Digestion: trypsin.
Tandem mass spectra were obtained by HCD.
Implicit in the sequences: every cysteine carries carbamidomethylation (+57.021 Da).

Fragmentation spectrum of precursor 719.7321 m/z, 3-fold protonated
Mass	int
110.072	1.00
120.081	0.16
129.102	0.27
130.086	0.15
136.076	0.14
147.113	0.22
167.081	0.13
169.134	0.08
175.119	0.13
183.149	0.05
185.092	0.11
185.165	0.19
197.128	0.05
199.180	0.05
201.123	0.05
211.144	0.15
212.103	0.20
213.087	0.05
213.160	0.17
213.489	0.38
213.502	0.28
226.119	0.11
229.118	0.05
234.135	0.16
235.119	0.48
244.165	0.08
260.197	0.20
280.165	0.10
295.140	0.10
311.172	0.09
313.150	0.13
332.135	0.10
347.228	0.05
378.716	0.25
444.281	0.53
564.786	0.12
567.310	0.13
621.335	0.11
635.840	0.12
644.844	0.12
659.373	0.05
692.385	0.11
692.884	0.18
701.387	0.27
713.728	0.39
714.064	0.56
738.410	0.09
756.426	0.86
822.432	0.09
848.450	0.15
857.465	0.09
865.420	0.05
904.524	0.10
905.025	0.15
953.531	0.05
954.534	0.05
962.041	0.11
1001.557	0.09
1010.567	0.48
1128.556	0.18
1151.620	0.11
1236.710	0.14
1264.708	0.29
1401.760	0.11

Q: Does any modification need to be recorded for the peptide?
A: Nope.

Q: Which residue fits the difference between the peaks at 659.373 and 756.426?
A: The step is 97.053; proline (P) has residue mass 97.053 and matches it.

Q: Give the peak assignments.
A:
Imm-H	110.072
y1-H2O	129.102
y1-NH3	130.086
y1	147.113
PS-H2O internal	167.081
PL-CO internal	183.149
PS internal	185.092
LV-CO internal	185.165
SL internal	201.123
PL internal	211.144
PGG internal	212.103
PD internal	213.087
LV internal	213.160
DL internal	229.118
b2	235.119
y2	260.197
PGGT internal	313.150
b3-H2O	332.135
y3	347.228
y8²⁺	378.716
y4	444.281
b11-H2O²⁺	635.840
b11²⁺	644.844
y7	659.373
b12-H2O²⁺	692.385
b12-H2O²⁺ isotope	692.884
b12²⁺	701.387
p-H2O³⁺	713.728
p-NH3³⁺	714.064
y8-H2O	738.410
y8	756.426
b16-H2O²⁺	848.450
b16²⁺	857.465
y17²⁺	904.524
y17²⁺ isotope	905.025
y10-NH3	953.531
y10-NH3 isotope	954.534
y18²⁺	962.041
y19-H2O²⁺	1001.557
y19²⁺	1010.567
b12	1401.760

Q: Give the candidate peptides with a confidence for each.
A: HPDLVRPLQMTIPGGTPSLK, probability 0.99

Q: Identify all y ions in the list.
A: y1, y2, y3, y4, y7, y8, y17, y18 and y19.